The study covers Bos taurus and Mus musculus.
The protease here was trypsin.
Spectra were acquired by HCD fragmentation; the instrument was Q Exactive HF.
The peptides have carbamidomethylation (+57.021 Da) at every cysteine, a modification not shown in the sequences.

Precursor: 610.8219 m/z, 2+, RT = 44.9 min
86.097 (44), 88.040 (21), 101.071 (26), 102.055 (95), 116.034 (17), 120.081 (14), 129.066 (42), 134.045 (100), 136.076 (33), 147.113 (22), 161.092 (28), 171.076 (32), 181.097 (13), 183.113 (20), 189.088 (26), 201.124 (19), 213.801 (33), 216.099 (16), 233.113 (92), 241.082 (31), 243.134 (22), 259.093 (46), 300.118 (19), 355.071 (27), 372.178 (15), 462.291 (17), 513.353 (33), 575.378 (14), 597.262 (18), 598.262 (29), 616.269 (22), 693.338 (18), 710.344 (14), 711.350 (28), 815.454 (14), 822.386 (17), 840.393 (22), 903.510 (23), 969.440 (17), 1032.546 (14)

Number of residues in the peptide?
The peptide has 11 residues.

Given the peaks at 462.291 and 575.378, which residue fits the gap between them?
The residue mass of leucine or isoleucine (L/I) is 113.084, which matches the gap of 113.087.

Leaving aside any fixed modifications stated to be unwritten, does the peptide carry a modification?
Negative.

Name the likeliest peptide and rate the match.
TSEAQELTTIK
ID confidence: near certain, 99%

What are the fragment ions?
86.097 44 imm. L/I
88.040 21 ?
101.071 26 imm. Q
102.055 95 imm. E
116.034 17 ?
120.081 14 ?
129.066 42 ?
134.045 100 ?
136.076 33 ?
147.113 22 y1
161.092 28 a2
171.076 32 b2-H2O
181.097 13 ?
183.113 20 ?
189.088 26 b2
201.124 19 ?
213.801 33 ?
216.099 16 ?
233.113 92 ?
241.082 31 ?
243.134 22 ?
259.093 46 ?
300.118 19 b3-H2O
355.071 27 ?
372.178 15 ?
462.291 17 y4
513.353 33 ?
575.378 14 y5
597.262 18 ?
598.262 29 ?
616.269 22 ?
693.338 18 ?
710.344 14 ?
711.350 28 ?
815.454 14 y7-NH3
822.386 17 ?
840.393 22 ?
903.510 23 y8
969.440 17 ?
1032.546 14 y9